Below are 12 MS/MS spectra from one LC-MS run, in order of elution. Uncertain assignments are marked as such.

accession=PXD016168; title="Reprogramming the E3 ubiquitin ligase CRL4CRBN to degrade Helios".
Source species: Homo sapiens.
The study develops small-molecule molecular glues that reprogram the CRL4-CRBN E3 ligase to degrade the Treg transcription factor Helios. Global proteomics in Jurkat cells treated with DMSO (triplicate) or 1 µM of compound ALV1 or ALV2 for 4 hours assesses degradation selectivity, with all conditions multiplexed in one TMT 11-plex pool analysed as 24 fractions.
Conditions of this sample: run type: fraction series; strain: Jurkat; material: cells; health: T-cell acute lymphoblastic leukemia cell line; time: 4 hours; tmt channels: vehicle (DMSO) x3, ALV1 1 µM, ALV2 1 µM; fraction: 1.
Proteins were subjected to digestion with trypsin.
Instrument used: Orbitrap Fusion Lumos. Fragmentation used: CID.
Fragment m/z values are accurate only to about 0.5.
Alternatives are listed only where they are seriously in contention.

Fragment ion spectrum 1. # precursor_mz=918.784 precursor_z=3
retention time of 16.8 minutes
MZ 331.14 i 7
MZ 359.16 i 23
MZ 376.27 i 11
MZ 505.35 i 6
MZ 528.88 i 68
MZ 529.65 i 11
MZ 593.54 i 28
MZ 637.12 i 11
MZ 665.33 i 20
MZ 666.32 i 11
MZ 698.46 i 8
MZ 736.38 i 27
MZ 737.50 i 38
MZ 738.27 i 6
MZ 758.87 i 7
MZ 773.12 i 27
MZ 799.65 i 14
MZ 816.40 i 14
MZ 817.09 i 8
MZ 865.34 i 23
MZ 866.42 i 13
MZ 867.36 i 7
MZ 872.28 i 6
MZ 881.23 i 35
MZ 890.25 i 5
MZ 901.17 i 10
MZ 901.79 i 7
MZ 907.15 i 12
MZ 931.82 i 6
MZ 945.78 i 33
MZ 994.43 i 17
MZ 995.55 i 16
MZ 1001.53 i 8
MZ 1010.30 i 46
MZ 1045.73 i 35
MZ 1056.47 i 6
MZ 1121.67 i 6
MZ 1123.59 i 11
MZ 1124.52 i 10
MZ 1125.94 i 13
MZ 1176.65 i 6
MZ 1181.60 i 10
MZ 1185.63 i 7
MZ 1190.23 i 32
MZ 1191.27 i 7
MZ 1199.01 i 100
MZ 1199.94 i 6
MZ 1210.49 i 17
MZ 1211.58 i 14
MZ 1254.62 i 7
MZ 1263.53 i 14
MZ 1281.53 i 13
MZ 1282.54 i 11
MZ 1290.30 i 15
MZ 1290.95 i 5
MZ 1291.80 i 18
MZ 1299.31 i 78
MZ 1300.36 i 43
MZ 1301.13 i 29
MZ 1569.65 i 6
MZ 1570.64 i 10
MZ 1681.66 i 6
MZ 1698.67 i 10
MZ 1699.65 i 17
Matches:
1. [TMT6plex]-EPQK[TMT6plex]N[Deamidated]ESSNASEEEAC[Carbamidomethyl]EK[TMT6plex] (fairly high, 85%)
2. [TMT6plex]-EPQ[Deamidated]K[TMT6plex]NESSNASEEEAC[Carbamidomethyl]EK[TMT6plex] (very low, 10%)
Elemental formula: C104[13C]12H187N26[15N]3O45S
Calculated monoisotopic mass: 2753.3270 Da
Backbone bonds with an ion: 15 of 17
Observed mass: 2753.330 Da
Marked peaks for the first candidate:
1199.01  y17++
528.88  b5++
1010.30  b14++
737.50  b9++
881.23  b12++
1045.73  b15++
945.78  b13++
1190.23  b17++
593.54  b6++
773.12  b10++
736.38  y4
359.16  b1
865.34  y5
665.33  y3
1210.49  y8
994.43  y6
1211.58  y8 isotope
1263.53  y9-H2O
799.65  y17+++
816.40  b11++
1125.94  b16++
1281.53  y9
866.42  y5 isotope
907.15  y14++
1282.54  y9 isotope
376.27  y1
666.32  y3 isotope
637.12  b7++
1123.59  y7
1698.67  y13
1124.52  y7 isotope
698.46  y10++
1185.63  b6
1254.62  b7-H2O
331.14  a1
505.35  y2
1681.66  y13-NH3
1569.65  y12
1056.47  b5

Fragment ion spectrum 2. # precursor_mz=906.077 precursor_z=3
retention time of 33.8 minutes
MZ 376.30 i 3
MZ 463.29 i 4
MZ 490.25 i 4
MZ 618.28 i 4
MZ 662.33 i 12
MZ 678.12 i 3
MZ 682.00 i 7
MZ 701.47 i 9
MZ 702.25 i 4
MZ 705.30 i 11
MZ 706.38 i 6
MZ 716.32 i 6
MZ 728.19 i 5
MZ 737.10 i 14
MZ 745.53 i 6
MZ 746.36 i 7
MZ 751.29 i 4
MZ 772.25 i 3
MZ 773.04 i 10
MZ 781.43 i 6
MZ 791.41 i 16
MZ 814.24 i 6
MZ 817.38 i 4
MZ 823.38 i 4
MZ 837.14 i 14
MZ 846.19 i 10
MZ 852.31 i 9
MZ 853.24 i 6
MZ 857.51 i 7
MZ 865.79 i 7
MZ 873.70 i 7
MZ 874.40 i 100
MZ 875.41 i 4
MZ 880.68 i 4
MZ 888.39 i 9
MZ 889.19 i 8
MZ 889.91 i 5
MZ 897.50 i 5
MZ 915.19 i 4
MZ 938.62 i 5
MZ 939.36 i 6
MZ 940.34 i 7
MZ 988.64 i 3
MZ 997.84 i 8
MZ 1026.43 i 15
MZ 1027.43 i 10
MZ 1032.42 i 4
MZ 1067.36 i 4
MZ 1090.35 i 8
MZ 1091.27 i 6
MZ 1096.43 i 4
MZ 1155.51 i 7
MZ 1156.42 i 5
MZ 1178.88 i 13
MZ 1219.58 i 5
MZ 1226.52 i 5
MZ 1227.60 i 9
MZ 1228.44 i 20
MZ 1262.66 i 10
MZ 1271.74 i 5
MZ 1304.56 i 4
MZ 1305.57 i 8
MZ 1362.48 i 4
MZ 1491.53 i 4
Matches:
1. [TMT6plex]-AADSQN[Deamidated]SGEGNTGAAESSFSQEVSR (medium, 75%)
2. [TMT6plex]-AADSQNSGEGN[Deamidated]TGAAESSFSQEVSR (very low, 5%)
3. [TMT6plex]-AADSQ[Deamidated]NSGEGNTGAAESSFSQEVSR (very low, 5%)
Observed mass: 2715.209 Da
Marked peaks for the first candidate:
1228.44  b23++
1026.43  y9
737.10  b14-H2O++
837.14  b16-H2O++
1178.88  b22++
705.30  y6
1262.66  b24-H2O++
846.19  b16++
1027.43  y9 isotope
852.31  y7
701.47  b13-H2O++
1090.35  b9
1155.51  y10
853.24  y7 isotope
939.36  y8
706.38  y6 isotope
781.43  b15++
1091.27  b9 isotope
1226.52  y11
1271.74  b24++
1156.42  y10 isotope
728.19  y14++
490.25  y4
618.28  y5
1362.48  b12
817.38  b6

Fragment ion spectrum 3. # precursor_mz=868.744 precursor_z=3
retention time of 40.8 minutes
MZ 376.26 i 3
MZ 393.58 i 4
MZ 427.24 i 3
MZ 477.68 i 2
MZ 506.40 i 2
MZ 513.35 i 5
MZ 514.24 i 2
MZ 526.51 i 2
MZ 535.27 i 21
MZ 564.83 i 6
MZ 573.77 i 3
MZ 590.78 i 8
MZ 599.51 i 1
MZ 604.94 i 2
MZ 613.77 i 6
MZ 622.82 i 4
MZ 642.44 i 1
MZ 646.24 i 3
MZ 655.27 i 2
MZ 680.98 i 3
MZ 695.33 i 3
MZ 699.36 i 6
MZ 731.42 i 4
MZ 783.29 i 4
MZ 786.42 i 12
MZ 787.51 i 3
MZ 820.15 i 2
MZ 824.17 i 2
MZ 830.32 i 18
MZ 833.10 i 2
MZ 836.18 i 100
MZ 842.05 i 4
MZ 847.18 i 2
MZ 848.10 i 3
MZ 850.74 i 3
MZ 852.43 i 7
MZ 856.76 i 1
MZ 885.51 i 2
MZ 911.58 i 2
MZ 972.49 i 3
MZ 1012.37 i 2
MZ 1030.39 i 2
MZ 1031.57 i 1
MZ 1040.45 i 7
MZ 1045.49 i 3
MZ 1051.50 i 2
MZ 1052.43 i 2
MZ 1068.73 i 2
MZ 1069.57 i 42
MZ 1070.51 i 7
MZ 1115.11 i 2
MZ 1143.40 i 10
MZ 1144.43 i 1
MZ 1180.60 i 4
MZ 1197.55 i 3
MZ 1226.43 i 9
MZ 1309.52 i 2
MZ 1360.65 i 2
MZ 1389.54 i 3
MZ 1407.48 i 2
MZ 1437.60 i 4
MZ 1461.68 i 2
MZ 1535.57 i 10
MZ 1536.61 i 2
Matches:
1. [TMT6plex]-AGS[Phospho]SGNSC[Carbamidomethyl]ITYQPSVSGEHK[TMT6plex] (medium, 70%)
2. [TMT6plex]-AGSS[Phospho]GNSC[Carbamidomethyl]ITYQPSVSGEHK[TMT6plex] (very low, 25%)
Observed mass: 2603.210 Da
Marked peaks for the first candidate:
836.18  p-H3PO4+++
1069.57  y8
535.27  y8++
786.42  y5
1143.40  b9
1535.57  b12
1226.43  b10-H2O
1070.51  y8 isotope
1040.45  y17++
699.36  y4
613.77  b10-H2O++
513.35  y2
1437.60  b12-H3PO4
1180.60  y9-NH3
622.82  b10++
731.42  y11++
783.29  b6
376.26  y1
573.77  b10-H3PO4++
1197.55  y9
695.33  b11-H2O++
680.98  y10++
427.24  b3-H3PO4
972.49  y7
1045.49  b9-H3PO4
1389.54  b11-H2O
787.51  y5 isotope
1536.61  b12 isotope
1461.68  y11
885.51  y6
1407.48  b11
1051.50  y8-H2O
1309.52  b11-H3PO4
1030.39  b8
1360.65  y10
1052.43  y8-H2O isotope
1031.57  b8 isotope
1144.43  b9 isotope

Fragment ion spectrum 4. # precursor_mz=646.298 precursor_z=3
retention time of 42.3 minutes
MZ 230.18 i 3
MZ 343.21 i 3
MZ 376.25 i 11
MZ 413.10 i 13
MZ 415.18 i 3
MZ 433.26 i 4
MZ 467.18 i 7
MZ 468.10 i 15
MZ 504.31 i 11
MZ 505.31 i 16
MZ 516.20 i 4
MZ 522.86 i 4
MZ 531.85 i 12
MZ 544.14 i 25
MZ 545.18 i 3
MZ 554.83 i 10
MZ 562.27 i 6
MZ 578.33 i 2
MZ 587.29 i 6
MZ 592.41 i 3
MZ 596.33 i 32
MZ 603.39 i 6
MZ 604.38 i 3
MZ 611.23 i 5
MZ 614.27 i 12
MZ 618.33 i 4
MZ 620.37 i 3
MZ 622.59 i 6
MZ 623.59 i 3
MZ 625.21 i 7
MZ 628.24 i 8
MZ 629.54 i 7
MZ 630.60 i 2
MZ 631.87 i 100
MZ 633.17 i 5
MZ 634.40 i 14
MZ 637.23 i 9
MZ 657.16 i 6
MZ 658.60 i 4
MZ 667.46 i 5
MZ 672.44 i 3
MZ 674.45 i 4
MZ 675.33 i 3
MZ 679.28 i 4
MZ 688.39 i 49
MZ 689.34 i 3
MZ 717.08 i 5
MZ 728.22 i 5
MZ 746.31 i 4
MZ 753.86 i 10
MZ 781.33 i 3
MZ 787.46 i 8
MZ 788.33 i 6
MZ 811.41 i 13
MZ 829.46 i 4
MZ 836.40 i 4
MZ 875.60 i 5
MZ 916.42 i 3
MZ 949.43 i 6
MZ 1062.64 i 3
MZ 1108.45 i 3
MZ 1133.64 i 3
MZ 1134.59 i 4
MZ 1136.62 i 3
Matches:
1. EGEDMIAEEHFGSEK[TMT6plex] (high, 99%)
Elemental formula: C79[13C]4H126N19[15N]O31S
Calculated monoisotopic mass: 1935.8723 Da
Backbone bonds with an ion: 9 of 14
Observed mass: 1935.872 Da
Marked peaks:
631.87  y9++
688.39  y10++
596.33  y8++
544.14  b5-H2O
505.31  y2
413.10  b4-H2O
811.41  y12++
531.85  y7++
376.25  y1
753.86  y11++
746.31  b7
545.18  b5-H2O isotope
781.33  b14++
916.42  y6-NH3
592.41  y3
1062.64  y7

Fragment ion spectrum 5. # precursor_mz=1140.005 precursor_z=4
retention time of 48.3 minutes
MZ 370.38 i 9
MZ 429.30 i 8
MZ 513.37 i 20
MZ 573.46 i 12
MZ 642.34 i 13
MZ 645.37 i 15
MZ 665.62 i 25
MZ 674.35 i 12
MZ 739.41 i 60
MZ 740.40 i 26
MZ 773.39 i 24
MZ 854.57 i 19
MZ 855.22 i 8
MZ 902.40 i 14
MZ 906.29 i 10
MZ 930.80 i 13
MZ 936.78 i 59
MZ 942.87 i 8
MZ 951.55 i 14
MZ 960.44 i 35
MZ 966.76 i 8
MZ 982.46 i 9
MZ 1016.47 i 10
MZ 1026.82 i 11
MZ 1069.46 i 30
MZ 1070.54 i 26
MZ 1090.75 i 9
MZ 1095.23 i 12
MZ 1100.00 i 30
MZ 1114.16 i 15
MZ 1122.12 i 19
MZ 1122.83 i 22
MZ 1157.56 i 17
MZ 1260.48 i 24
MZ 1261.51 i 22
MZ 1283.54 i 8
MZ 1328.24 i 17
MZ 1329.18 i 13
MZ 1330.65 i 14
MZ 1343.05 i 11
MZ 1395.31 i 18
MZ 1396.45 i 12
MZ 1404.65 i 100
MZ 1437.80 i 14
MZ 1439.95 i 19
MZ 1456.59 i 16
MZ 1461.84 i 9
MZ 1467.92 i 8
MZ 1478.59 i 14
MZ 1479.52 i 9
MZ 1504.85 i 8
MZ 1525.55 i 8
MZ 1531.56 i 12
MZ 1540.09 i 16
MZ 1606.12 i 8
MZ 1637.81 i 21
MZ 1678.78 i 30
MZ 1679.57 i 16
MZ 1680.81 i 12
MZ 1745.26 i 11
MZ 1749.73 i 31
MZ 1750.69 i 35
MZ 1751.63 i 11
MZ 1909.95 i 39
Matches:
1. [TMT6plex]-QASEQENEDSMAEAPESN[Deamidated]HPEDQETMETISQDPEHK[TMT6plex] (low, 45%)
2. [TMT6plex]-QASEQENEDSMAEAPESNHPEDQETMETISQDPEHK[TMT6plex] at M+1 (very low, 35%)
3. [TMT6plex]-QASEQENEDSMAEAPESNHPEDQ[Deamidated]ETMETISQDPEHK[TMT6plex] (very low, 10%)
Observed mass: 4555.991 Da
Marked peaks for the first candidate:
1404.65  y22++
739.41  y4
936.78  y22+++
1909.95  b32++
960.44  y23+++
1750.69  b14 isotope
1749.73  b14
1069.46  y7
1100.00  y27+++
1678.78  b13
740.40  y4 isotope
1260.48  b9
773.39  b5
1261.51  b9 isotope
1637.81  b27++
513.37  y2
1122.12  y17++
854.57  y5
1439.95  y23++
1540.09  y25++
645.37  b4
902.40  b6
951.55  y14++
1478.59  b11
1330.65  b10-NH3
642.34  y3
573.46  b8++
674.35  b10++
1016.47  b7
1479.52  b11 isotope
982.46  y6
370.38  y4++
1606.12  y26++
1283.54  y9
429.30  b2
1504.85  y24++
1525.55  y11-H2O

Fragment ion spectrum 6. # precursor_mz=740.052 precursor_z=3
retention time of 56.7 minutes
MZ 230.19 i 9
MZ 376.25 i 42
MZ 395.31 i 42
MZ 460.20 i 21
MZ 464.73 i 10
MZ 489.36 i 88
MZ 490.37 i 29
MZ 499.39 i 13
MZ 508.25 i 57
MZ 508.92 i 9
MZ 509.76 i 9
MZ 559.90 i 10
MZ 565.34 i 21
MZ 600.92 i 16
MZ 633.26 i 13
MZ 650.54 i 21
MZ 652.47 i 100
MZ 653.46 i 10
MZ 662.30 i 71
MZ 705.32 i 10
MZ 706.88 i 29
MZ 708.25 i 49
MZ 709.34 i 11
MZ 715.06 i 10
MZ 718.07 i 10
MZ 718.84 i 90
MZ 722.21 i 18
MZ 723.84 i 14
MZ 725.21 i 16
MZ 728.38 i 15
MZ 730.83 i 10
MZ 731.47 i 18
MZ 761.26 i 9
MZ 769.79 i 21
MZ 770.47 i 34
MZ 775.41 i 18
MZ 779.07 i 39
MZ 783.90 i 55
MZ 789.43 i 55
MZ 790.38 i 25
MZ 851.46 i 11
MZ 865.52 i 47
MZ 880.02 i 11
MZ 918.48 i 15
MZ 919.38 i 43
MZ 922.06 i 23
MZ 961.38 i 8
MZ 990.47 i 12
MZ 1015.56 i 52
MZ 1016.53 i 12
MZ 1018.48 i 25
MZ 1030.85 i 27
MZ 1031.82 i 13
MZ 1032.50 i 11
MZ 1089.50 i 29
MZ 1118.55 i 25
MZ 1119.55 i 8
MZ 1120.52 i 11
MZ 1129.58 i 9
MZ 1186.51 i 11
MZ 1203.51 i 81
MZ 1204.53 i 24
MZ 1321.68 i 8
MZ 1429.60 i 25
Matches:
1. [TMT6plex]-TESN[Deamidated]QEVANPEHYIK[TMT6plex] (fairly high, 95%)
Elemental formula: C91[13C]8H154N22[15N]2O33
Calculated monoisotopic mass: 2217.1319 Da
Backbone bonds with an ion: 12 of 14
Observed mass: 2217.134 Da
Marked peaks:
652.47  y3
489.36  y2
1203.51  b9
662.30  b4
508.25  y6++
789.43  y4
783.90  b12++
1015.56  y6
865.52  b13++
919.38  b6
376.25  y1
395.31  y4++
779.07  y11++
490.37  y2 isotope
1089.50  b8
1018.48  b7
1429.60  b11
1204.53  b9 isotope
922.06  b14++
460.20  b2
650.54  y9++
565.34  y7++
600.92  y8++
918.48  y5
1016.53  y6 isotope
880.02  y13++
1186.51  b9-NH3
715.06  y10++
653.46  y3 isotope
1129.58  y7
509.76  b7++

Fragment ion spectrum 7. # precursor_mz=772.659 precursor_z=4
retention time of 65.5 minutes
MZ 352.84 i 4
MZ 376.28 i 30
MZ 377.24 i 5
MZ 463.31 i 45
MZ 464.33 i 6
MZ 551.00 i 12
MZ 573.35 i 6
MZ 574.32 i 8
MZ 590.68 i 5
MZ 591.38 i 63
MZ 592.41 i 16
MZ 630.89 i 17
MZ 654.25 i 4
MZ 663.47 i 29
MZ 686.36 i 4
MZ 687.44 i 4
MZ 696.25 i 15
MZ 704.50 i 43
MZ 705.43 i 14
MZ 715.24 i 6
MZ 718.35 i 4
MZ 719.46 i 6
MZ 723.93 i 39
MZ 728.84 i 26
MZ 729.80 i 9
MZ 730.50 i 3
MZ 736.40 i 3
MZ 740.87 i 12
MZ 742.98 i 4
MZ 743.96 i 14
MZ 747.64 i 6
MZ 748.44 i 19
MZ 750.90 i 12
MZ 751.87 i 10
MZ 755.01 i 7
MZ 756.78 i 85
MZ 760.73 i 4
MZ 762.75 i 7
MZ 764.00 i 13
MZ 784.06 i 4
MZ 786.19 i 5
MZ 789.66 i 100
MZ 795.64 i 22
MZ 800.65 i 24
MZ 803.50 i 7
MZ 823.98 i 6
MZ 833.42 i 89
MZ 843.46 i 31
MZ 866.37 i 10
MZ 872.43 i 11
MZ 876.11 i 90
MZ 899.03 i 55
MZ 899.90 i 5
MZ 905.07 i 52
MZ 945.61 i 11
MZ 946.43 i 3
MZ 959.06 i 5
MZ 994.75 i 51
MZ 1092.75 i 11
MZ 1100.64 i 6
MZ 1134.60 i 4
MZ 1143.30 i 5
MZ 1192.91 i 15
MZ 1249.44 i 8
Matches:
1. [TMT6plex]-IPQNPS[Phospho]PHTHQQQNAPVTVIQSK[TMT6plex] (medium, 75%)
Observed mass: 3086.607 Da
Marked peaks:
876.11  b21+++
833.42  b20+++
591.38  y3
905.07  b22+++
994.75  b15++
463.31  y2
704.50  y4
843.46  b21-H3PO4+++
376.28  y1
728.84  b17+++
800.65  b20-H3PO4+++
795.64  b19+++
748.44  p-H3PO4++++
630.89  b15-H3PO4+++ or y15-H2O+++
1192.91  b19++
705.43  y4 isotope
551.00  y8++
872.43  b22-H3PO4+++
1092.75  b17++
1249.44  b20++
574.32  y3-NH3
803.50  y5
1100.64  y8
464.33  y2 isotope
573.35  y3-H2O
1143.30  b18++
377.24  y1 isotope
959.06  b14++
686.36  y4-H2O
352.84  y4++

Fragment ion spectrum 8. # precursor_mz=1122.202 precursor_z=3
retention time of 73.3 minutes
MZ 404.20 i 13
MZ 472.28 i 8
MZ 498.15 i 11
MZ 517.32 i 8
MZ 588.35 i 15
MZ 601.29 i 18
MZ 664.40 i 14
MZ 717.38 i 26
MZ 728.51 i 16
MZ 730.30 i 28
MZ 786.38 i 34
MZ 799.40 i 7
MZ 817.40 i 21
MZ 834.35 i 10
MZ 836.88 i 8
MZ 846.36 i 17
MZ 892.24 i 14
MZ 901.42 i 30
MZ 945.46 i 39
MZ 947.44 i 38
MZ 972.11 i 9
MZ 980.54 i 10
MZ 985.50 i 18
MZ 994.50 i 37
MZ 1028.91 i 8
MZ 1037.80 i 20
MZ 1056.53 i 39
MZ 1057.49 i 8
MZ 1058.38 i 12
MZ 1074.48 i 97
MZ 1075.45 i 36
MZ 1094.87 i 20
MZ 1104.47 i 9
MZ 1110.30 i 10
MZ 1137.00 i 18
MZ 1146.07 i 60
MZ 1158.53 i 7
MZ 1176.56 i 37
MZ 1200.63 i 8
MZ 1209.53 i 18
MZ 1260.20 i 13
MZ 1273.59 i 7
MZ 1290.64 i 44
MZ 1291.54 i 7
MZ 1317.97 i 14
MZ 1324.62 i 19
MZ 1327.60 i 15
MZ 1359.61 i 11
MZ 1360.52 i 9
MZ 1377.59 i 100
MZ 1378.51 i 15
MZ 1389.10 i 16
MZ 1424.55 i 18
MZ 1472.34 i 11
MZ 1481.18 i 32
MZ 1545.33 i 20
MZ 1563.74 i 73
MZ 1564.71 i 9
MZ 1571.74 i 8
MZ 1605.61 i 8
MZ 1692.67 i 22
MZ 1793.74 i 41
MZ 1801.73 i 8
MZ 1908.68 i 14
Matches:
1. EIEESK[TMT6plex]EPGVEDTEWSNTQTEEAIQTR (high, 99%)
Elemental formula: C138[13C]4H223N36[15N]O57
Calculated monoisotopic mass: 3363.5793 Da
Backbone bonds with an ion: 18 of 26
Observed mass: 3363.584 Da
Marked peaks:
1377.59  y12
1074.48  b7
1563.74  y13
1146.07  y20++
1290.64  y11
1793.74  y15
945.46  b6
1056.53  b7-H2O
947.44  y8
994.50  b15++
1176.56  y10
1075.45  y9
786.38  b12++
1481.18  b24++
901.42  b14++
717.38  y6
1692.67  y14
1545.33  b25++
1037.80  b16++
1094.87  b17++
1324.62  b21++
1209.53  b19++
985.50  b15-H2O++
1424.55  b23++
846.36  y7
1389.10  b22++ or y22++
1327.60  b10
588.35  y5
1378.51  y12 isotope
1908.68  y16
664.40  b10++
1260.20  b20++
404.20  y3
1058.38  y9-NH3
1472.34  b24-H2O++
1359.61  y12-H2O
1564.71  y13 isotope
1360.52  y12-H2O isotope
836.88  b13++
1028.91  b16-H2O++
1801.73  b14
517.32  y4
1571.74  b12
1273.59  y11-NH3
1291.54  y11 isotope
1158.53  y10-H2O

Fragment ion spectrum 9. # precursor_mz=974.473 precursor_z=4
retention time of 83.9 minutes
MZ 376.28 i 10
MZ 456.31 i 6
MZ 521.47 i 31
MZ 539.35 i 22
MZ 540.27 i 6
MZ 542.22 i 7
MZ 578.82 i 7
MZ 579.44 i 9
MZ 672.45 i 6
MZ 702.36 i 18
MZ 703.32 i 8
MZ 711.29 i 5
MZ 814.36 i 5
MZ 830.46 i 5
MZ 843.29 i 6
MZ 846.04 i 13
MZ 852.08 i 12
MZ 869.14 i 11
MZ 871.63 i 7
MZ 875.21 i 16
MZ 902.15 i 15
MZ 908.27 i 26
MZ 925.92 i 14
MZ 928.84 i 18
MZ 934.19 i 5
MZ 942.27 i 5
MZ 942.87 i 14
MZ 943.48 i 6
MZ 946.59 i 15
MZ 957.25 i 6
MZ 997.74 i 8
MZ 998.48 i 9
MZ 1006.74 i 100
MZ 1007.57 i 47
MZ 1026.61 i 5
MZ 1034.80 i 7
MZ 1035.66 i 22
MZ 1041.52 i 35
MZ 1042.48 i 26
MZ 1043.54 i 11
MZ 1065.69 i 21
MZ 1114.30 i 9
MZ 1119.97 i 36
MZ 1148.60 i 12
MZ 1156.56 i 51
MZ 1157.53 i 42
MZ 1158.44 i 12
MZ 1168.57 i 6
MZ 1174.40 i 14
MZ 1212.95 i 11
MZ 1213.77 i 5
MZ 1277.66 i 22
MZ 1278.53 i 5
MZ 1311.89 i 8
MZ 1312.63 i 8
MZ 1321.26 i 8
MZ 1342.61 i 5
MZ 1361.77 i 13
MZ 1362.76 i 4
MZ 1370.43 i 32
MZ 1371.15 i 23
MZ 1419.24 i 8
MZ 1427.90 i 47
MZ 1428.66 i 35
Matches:
1. [TMT6plex]-QLSQATAAATNHTTDN[Deamidated]GVGPEEESVDPNQYYK[TMT6plex] (low, 40%)
2. [TMT6plex]-QLSQATAAATN[Deamidated]HTTDNGVGPEEESVDPNQYYK[TMT6plex] (very low, 25%)
3. [TMT6plex]-Q[Deamidated]LSQATAAATNHTTDNGVGPEEESVDPNQYYK[TMT6plex] (very low, 15%)
4. [TMT6plex]-QLSQ[Deamidated]ATAAATNHTTDNGVGPEEESVDPNQYYK[TMT6plex] (very low, 5%)
Observed mass: 3893.863 Da
Marked peaks for the first candidate:
1006.74  b18++
1156.56  y7
1427.90  b26++
1157.53  y7 isotope
1041.52  y6
1370.43  b25++
521.47  y6++ or y2-H2O
1042.48  y6 isotope
539.35  y2
928.84  b16++
702.36  y3
1212.95  b22++
376.28  y1
703.32  y3 isotope
578.82  y7++
957.25  b17++
830.46  y4
1342.61  y9

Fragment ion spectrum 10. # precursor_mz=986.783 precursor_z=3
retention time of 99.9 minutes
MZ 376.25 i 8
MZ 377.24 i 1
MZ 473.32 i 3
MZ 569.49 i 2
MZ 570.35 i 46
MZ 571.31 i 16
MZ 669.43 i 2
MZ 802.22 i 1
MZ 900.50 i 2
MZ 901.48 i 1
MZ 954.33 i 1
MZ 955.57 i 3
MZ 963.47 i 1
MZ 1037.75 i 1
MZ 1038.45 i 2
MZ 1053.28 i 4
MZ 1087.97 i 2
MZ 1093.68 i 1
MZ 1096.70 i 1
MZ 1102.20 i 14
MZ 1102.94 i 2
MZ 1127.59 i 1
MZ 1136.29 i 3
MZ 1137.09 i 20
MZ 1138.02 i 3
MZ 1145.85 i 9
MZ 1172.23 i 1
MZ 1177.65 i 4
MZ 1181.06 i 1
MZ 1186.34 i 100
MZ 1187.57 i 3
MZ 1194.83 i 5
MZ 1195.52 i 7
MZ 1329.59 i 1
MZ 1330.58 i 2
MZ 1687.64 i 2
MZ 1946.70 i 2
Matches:
1. [TMT6plex]-DVADGNVS[Phospho]DFDNEEEEQSVPPK[TMT6plex] (medium, 80%)
Observed mass: 2957.327 Da
Marked peaks:
1186.34  b19-H2O++
570.35  y3
571.31  y3 isotope
1102.20  b17++
1145.85  b18++ or b19-H3PO4++
376.25  y1
1053.28  b17-H3PO4++
473.32  y2
900.50  b7
669.43  y4
1687.64  b13
901.48  b7 isotope
1329.59  b10
377.24  y1 isotope

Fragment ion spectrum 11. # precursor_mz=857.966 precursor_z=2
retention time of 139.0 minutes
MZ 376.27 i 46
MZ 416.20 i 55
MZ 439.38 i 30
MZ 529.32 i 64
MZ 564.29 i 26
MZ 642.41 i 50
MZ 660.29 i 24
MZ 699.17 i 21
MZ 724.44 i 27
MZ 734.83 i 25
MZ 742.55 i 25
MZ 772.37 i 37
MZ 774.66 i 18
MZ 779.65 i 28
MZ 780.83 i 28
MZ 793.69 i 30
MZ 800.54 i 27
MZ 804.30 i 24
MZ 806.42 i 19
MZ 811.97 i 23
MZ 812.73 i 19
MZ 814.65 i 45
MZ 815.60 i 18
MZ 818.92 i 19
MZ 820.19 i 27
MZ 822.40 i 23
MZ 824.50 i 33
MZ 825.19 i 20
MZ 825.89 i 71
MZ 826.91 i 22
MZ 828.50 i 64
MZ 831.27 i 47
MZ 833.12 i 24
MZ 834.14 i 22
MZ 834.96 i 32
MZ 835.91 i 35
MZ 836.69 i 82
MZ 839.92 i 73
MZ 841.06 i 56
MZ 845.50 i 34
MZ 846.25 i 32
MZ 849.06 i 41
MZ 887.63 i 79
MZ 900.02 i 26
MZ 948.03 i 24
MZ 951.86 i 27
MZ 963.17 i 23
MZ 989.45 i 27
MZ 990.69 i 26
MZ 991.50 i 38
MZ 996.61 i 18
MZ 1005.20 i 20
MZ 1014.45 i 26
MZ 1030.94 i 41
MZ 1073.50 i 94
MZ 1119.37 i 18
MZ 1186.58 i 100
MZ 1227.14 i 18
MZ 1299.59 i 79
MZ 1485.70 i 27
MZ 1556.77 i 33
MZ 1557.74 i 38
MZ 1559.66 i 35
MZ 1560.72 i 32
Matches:
1. [TMT6plex]-WILGEYC[Carbamidomethyl]STK[TMT6plex] (high, 99%)
Elemental formula: C73[13C]8H125N15[15N]2O21S
Calculated monoisotopic mass: 1713.9166 Da
Backbone bonds with an ion: 7 of 9
Observed mass: 1713.917 Da
Marked peaks:
1186.58  y8
1073.50  y7
887.63  y5
1299.59  y9
529.32  b2
828.50  b5
416.20  b1
642.41  b3
376.27  y1
849.06  p-H2O++
991.50  b6
724.44  y4
564.29  y3

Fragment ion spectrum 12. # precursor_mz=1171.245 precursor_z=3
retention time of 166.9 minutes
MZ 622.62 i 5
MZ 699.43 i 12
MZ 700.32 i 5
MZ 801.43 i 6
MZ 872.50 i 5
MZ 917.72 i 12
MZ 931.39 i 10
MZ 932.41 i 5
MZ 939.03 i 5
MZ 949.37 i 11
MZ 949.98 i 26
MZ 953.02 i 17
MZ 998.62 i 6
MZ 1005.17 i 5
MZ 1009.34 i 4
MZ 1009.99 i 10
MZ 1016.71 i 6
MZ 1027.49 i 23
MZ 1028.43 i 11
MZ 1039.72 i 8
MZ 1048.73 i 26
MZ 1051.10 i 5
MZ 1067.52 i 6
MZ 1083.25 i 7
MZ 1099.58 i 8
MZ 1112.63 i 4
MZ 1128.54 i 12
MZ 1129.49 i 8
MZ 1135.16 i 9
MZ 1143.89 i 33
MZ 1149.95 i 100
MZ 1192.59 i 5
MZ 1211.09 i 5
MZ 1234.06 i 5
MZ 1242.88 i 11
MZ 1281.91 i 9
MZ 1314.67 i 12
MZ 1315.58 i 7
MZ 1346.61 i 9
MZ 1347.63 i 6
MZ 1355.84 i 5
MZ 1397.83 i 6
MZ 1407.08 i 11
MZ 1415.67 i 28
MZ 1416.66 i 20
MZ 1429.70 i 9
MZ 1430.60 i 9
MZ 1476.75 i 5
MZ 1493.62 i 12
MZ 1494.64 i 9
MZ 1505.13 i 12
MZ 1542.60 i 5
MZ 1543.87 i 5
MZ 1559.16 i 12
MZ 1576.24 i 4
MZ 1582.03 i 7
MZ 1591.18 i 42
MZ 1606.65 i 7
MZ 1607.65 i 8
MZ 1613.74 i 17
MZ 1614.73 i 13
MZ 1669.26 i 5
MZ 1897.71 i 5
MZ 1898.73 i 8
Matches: no confident match
Observed mass: 3510.713 Da